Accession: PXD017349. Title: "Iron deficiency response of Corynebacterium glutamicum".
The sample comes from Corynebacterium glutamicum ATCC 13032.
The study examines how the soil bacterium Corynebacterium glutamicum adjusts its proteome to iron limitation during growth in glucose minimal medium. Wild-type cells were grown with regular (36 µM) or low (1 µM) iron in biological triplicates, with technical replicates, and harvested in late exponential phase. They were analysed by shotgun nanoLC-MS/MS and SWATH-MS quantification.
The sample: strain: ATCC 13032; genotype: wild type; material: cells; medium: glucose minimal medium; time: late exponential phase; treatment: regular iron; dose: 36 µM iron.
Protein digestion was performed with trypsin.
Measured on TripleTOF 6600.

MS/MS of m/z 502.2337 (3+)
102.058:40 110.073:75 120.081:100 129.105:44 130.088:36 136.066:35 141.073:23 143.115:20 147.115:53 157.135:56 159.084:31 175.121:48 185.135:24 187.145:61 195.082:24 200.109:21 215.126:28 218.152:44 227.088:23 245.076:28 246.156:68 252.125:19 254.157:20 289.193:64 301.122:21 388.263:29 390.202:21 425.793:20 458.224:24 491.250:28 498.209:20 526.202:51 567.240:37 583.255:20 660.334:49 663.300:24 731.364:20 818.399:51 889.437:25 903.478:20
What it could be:
#1 EYHNESDELVAAK (0.90)
Theoretical neutral mass: 1503.6842 Da
Error: -3.2 ppm
From protein: Triosephosphate isomerase (tpiA, P19583)
Protein positions: 105-117
Protein's organism: Corynebacterium glutamicum
Measured neutral mass: 1503.679 Da
Residues the ladder does not order: E1-L9, V10-A11
Peaks accounted for: 110.073 is Imm-H | 130.088 is y(1)-NH3 | 147.115 is y(1) | 218.152 is y(2) | 388.263 is y(4) | 526.202 is b(4)-H2O
Probably mixed in: LASAGLEDAR, charge 2, m/z 501.76; its peaks: 175.121 is y(1) | 246.156 is y(2) | 660.334 is y(6) | 731.364 is y(7) | 818.399 is y(8) | 889.437 is y(9)